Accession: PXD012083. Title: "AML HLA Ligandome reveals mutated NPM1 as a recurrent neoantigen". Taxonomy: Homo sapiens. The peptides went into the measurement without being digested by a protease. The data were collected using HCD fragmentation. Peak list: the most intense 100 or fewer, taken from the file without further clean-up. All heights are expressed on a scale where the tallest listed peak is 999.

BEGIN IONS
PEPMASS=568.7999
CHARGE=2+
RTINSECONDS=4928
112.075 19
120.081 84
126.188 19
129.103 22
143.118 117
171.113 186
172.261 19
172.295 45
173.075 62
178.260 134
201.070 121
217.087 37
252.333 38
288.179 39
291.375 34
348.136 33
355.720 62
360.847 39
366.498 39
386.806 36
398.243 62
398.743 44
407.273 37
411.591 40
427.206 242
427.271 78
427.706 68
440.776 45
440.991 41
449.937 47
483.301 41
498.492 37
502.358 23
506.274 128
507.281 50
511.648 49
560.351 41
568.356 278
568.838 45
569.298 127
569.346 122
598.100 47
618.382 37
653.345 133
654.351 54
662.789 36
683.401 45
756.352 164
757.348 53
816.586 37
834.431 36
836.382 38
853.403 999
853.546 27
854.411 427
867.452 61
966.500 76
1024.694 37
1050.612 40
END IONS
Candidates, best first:
1) AVIPCFPYAR	99%
Elemental formula: C54H81N13O12S | Precursor mass error: +0.4 ppm | Intensity explained: 56% | Backbone bonds with an ion: 5 of 9 | Measured neutral mass: 1135.585 Da | Order not fixed by the main ion series: A1-V2, P7-R10
Interpreted peaks: y7 (853.403), y7 iso1 (854.411), y7^2 (427.206), b2 (171.113), y6 (756.352), y5 (653.345), y4 (506.274), internal PC (201.070), a2 (143.118), F immonium (120.081), y7^2 iso1 (427.706), internal PC-CO (173.075), y5 iso1 (654.351), y4 iso1 (507.281), y7-NH3 (836.382), internal PCF (348.136)